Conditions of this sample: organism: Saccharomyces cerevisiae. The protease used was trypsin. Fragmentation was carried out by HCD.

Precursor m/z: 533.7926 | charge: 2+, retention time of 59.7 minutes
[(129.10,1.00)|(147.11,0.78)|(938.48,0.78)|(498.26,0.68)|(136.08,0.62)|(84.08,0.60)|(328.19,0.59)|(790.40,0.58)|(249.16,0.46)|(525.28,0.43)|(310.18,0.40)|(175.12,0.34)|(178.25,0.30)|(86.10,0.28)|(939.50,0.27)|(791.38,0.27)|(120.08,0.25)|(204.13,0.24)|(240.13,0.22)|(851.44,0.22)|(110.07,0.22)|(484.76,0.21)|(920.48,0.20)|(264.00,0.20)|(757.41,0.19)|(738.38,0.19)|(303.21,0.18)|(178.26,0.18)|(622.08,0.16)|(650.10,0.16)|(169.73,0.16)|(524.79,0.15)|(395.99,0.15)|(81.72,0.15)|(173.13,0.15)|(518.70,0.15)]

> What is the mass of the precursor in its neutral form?
Using (m/z − 1.00728) × 2, the mass is 1065.571 Da.

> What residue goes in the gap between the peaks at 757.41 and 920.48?
Between the peaks lies a gap of 163.07, matching tyrosine (Y), for which the residue mass is 163.06.

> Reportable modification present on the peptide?
Nope.

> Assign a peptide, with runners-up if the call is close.
KSIDEALYK
Certainty: firm, 99%
Other possibilities: none found

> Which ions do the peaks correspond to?
imm. K-NH3 = 84.08; imm. L/I = 86.10; y1-H2O = 129.10; imm. Y = 136.08; y1 = 147.11; y2 = 310.18; parent-H2O²⁺ = 524.79; parent-NH3²⁺ = 525.28; y6 = 738.38; b7 = 757.41; y7 = 851.44; b8 = 920.48; y8 = 938.48